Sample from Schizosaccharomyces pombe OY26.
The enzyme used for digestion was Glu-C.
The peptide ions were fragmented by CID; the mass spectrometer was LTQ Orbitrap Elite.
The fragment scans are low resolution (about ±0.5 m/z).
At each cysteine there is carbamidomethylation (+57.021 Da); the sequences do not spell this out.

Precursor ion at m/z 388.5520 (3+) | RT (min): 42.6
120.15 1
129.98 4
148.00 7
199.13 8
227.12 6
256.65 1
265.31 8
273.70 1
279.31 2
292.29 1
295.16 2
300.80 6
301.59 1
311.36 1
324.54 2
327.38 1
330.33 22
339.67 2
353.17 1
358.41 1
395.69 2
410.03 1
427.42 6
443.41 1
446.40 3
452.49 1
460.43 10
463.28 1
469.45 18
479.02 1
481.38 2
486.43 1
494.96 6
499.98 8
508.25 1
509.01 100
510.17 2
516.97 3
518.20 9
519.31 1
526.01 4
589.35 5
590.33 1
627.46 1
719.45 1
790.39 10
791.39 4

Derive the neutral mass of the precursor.
(m/z − 1.00728) × 3 = 1162.634 Da.

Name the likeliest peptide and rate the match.
LIAKRAEAYE [0.99]

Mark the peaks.
509.01	b9^2
469.45	y8^2
460.43	y8-18^2
499.98	b9-18^2
199.13	a2
148.00	y1
427.42	b8^2
227.12	b2
129.98	y1-18
526.01	y9^2
516.97	y9-18^2